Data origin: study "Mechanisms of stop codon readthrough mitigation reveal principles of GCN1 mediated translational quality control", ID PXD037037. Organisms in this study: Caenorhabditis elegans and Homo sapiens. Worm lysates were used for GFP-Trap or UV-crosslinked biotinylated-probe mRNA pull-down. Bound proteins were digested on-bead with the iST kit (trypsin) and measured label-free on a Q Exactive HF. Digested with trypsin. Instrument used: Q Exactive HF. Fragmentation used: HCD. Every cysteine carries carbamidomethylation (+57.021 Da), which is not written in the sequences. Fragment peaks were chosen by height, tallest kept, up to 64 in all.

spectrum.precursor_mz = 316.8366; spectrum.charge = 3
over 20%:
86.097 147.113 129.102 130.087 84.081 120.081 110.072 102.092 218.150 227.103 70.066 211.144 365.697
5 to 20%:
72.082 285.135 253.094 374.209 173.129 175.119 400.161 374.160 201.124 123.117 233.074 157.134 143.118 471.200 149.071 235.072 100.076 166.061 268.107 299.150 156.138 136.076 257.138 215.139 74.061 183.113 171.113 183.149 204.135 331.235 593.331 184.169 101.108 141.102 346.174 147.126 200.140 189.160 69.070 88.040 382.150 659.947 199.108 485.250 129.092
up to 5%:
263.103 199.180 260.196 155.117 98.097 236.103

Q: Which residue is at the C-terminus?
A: Lysine, written K.

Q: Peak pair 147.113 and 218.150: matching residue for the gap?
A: The interval measures 71.037 and matches alanine (A), residue mass 71.037.

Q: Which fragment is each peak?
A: 86.097 = imm. L/I, 147.113 = y1, 129.102 = y1-H2O, 130.087 = y1-NH3, 84.081 = imm. K-NH3, 120.081 = imm. F, 110.072 = imm. H, 218.150 = y2, 365.697 = y6 2+, 285.135 = internal FH, 253.094 = internal HD, 400.161 = internal FHD, 201.124 = y2-NH3, 471.200 = b4, 257.138 = internal FH-CO, 74.061 = y1 2+, 331.235 = y3, 593.331 = y5, 101.108 = imm. K, 200.140 = y2-H2O, 88.040 = imm. D, 263.103 = internal DF, 236.103 = b4 2+

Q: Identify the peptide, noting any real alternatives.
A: AFHDFLAK
How sure: 99%

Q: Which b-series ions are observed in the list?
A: b4.

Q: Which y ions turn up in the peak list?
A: y1, y2, y3, y5 and y6.

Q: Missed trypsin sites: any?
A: There are none.

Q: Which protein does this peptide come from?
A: Protein-tyrosine-phosphatase (CELE_Y69A2AR.19, Q95XJ2, Caenorhabditis elegans), residues 908 to 915.